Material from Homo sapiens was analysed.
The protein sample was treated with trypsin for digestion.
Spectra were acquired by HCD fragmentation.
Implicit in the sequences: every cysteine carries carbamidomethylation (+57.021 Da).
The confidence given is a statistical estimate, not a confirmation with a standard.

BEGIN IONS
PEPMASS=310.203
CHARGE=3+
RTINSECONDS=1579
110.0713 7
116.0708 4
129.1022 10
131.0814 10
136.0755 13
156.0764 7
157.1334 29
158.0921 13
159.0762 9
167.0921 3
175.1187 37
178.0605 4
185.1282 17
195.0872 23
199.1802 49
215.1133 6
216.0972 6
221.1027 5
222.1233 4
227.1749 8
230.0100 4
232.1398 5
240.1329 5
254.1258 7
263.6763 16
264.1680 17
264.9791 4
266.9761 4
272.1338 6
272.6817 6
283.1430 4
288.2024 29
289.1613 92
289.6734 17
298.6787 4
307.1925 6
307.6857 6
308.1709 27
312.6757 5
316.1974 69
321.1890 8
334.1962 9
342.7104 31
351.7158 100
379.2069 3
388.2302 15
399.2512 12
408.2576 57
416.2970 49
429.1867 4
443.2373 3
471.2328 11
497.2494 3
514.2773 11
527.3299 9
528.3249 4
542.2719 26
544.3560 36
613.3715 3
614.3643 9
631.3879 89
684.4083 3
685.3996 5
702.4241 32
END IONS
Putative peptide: LLASQKLR
Reliability: confident
Modified residues: none; Theoretical neutral mass: 927.5866 Da; Residues whose order the peaks leave open: none
Peak assignments:
m/z 131.0814: internal AS-CO
m/z 157.1334: internal LA-CO
m/z 158.0921: y1-NH3
m/z 159.0762: internal AS
m/z 175.1187: y1
m/z 185.1282: internal LA
m/z 199.1802: a2
m/z 216.0972: internal SQ
m/z 227.1749: b2
m/z 264.1680: y4-NH3++
m/z 272.6817: y4++
m/z 288.2024: y2
m/z 307.1925: y5-H2O++
m/z 307.6857: y5-NH3++
m/z 316.1974: y5++
m/z 342.7104: y6-H2O++
m/z 351.7158: y6++
m/z 399.2512: y7-H2O++
m/z 408.2576: y7++
m/z 416.2970: y3
m/z 527.3299: y4-NH3
m/z 544.3560: y4
m/z 613.3715: y5-H2O
m/z 614.3643: y5-NH3
m/z 631.3879: y5
m/z 684.4083: y6-H2O
m/z 685.3996: y6-NH3
m/z 702.4241: y6